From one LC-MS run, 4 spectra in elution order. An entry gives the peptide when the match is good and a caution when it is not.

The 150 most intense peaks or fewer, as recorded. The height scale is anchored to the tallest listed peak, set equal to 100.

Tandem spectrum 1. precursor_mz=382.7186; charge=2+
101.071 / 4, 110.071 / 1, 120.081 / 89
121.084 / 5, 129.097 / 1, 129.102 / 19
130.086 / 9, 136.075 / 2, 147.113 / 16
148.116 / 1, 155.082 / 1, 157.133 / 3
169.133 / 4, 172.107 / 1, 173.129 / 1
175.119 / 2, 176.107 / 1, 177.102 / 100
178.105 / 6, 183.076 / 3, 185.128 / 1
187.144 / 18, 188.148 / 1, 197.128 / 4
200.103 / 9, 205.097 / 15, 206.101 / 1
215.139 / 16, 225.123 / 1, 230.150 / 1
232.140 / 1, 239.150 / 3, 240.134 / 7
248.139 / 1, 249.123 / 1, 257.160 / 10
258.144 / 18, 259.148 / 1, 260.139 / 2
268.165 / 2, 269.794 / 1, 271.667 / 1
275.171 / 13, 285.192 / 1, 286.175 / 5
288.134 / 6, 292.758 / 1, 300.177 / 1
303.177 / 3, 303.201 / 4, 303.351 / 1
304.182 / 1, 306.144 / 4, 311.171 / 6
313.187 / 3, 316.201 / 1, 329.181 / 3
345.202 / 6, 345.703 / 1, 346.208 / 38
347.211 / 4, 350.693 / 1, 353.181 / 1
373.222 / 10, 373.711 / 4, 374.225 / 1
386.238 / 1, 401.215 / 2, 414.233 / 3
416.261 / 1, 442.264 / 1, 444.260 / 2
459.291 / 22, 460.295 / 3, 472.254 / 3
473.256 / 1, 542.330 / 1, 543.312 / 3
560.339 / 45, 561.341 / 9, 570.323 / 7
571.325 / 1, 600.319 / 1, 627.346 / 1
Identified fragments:
ion	m/z
y1	147.113
y2	275.171
y3	346.208
y4	459.291
y4 2+	230.150
y5	560.339
b2	205.097
b3	306.144
y1-H2O	129.102
y1-NH3	130.086
y2-H2O	257.160
y2-NH3	258.144
y3-NH3	329.181
y4-NH3	442.264
y5-H2O	542.330
y5-NH3	543.312
y5-H2O 2+	271.667
y6-H2O 2+	345.202
b3-H2O	288.134
b4-H2O	401.215
b5-H2O	472.254
a2	177.102
precursor-H2O 2+	373.711
internal-LA-CO	157.133
internal-AQ-CO	172.107
internal-LA	185.128
internal-TL-CO	187.144
internal-TL-H2O	197.128
internal-AQ	200.103
internal-TL	215.139
internal-FT	249.123
internal-TLA-H2O	268.165
internal-TLA	286.175
internal-LAQ	313.187
internal-TLAQ	414.233
imm(Q)	101.071
imm(F)	120.081
imm(F) isotope	121.084
y1 isotope	148.116
a2 isotope	178.105
internal-TL-CO isotope	188.148
b2 isotope	206.101
y2-NH3 isotope	259.148
y6-H2O 2+ isotope	345.703
y3 isotope	347.211
y4 isotope	460.295
b5-H2O isotope	473.256
y5 isotope	561.341
Rank 1: GFTLAQK
Probability: 0.85
Mods: none
Precursor error: -0.3 ppm
Bonds covered: 5 of 6
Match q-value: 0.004

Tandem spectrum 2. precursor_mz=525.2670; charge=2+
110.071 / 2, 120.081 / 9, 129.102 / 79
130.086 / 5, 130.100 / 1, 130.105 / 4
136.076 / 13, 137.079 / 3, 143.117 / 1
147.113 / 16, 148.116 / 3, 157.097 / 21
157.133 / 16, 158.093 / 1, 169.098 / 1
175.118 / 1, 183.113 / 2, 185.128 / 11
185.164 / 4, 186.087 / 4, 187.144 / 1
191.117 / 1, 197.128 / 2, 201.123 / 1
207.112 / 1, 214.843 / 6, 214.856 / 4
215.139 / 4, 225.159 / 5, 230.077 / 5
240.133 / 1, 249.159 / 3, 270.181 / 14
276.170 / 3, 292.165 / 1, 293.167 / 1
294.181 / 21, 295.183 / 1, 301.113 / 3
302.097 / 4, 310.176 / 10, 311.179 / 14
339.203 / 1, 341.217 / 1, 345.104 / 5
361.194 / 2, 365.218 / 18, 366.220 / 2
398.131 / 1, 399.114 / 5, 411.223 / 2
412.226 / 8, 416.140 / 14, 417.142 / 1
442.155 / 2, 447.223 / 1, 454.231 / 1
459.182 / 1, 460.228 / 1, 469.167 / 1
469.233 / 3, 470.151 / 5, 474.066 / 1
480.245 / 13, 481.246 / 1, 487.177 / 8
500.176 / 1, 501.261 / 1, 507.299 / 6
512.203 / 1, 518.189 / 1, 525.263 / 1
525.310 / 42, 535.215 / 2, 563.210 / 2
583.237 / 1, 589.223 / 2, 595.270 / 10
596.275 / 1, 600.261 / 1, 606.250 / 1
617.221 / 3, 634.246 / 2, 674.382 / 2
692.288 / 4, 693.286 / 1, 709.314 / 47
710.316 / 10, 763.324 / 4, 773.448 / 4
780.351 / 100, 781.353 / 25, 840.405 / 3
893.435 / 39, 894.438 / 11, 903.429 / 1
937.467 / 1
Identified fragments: nothing assigned
Rank 1: none found

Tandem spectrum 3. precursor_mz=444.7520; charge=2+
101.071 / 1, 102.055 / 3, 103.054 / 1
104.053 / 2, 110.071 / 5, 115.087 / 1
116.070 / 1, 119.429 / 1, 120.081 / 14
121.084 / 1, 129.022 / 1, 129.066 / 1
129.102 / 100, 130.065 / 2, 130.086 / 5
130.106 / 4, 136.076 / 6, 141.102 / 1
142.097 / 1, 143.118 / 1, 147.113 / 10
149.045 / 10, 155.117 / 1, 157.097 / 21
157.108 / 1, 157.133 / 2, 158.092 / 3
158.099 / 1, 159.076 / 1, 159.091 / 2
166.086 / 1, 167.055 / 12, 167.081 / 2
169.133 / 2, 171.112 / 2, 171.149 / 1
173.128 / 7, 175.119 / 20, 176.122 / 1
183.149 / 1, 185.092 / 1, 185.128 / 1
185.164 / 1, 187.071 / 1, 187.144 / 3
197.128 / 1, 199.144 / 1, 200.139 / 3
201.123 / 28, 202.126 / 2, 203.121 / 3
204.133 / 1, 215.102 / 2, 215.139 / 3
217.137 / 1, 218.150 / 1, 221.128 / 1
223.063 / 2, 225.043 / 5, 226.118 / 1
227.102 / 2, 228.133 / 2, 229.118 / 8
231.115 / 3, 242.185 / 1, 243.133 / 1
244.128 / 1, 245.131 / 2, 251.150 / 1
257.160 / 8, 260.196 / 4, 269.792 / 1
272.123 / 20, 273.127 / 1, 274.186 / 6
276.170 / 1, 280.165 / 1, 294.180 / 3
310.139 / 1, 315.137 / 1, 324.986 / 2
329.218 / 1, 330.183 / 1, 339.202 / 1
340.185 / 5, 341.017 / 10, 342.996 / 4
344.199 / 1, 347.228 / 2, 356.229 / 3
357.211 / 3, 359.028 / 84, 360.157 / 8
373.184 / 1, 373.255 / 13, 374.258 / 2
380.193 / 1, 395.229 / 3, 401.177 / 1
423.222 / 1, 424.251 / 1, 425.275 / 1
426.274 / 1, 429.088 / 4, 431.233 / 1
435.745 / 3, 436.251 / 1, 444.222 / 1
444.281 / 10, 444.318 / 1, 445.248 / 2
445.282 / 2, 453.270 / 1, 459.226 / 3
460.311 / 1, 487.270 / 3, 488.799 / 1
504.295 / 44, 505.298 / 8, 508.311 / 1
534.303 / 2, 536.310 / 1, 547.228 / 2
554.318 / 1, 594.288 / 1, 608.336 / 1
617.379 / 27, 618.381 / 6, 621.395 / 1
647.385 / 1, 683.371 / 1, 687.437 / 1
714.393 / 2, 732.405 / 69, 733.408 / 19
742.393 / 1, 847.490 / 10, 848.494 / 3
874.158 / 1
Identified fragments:
ion	m/z
y1	175.119
y2	274.186
y3	373.255
y4	504.295
y5	617.379
y6	732.405
b2	157.097
b3	272.123
y1-H2O	157.108
y1-NH3	158.092
y2-NH3	257.160
y3-NH3	356.229
y4-NH3	487.270
a2	129.102
a3	244.128
precursor-H2O 2+	435.745
internal-VV-CO	171.149
internal-VV	199.144
internal-DI-CO	201.123
internal-MV-CO	203.121
internal-VD	215.102
internal-IM-CO	217.137
internal-DI	229.118
internal-MV	231.115
internal-IM	245.131
internal-MVV	330.183
internal-IMV	344.199
internal-DIM	360.157
internal-VDIM	459.226
imm(M)	104.053
a2 isotope	130.106
y1 isotope	176.122
internal-DI-CO isotope	202.126
b3 isotope	273.127
y3 isotope	374.258
precursor-H2O 2+ isotope	436.251
y4 isotope	505.298
y5 isotope	618.381
y6 isotope	733.408
Rank 1: GVDIMVVR
Probability: 0.90
Could also be: GVDLMVVR - 0.05
Mods: none
Precursor error: -0.5 ppm
Bonds covered: 6 of 7

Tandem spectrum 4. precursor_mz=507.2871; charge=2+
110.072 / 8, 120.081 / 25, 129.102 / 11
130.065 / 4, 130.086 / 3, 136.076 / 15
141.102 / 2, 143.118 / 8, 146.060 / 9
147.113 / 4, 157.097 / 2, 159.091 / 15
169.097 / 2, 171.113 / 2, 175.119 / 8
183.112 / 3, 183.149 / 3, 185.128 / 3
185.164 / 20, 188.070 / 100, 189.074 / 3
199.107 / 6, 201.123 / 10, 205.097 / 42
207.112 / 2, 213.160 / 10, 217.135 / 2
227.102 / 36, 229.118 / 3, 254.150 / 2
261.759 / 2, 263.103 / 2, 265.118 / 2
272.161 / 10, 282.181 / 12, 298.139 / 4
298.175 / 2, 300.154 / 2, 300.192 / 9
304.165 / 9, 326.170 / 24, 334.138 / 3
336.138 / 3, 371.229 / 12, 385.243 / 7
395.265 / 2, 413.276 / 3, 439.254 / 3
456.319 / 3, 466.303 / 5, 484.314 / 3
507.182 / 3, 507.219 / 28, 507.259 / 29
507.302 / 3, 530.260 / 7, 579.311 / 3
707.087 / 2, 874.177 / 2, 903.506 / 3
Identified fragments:
ion	m/z
y1	205.097
y2	304.165
y4	530.260
b2	213.160
b3	300.192
b4	413.276
b5	484.314
b3-H2O	282.181
b4-H2O	395.265
b5-H2O	466.303
a2	185.164
a5	456.319
internal-SLA-H2O	254.150
internal-SLA	272.161
internal-APE	298.139
internal-PEV	326.170
internal-VSLA	371.229
imm(W)	159.091
Rank 1: IVSLAPEVW
Probability: 0.90
Mods: none
Precursor error: +0.3 ppm
Bonds covered: 6 of 8
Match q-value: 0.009

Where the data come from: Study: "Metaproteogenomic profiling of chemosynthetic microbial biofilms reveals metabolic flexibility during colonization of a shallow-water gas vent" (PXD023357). Conditions of this sample: organism: microbial mat metagenome (Epsilon- and Gammaproteobacteria); material: filamentous microbial biofilm; setting: shallow-water marine gas vent, about 3 m depth; extract: total protein, Laemmli buffer and urea, in-gel trypsin digest; method: label-free nanoLC-MS/MS, C18, Q Exactive HF, data-dependent acquisition. For digestion, trypsin was used.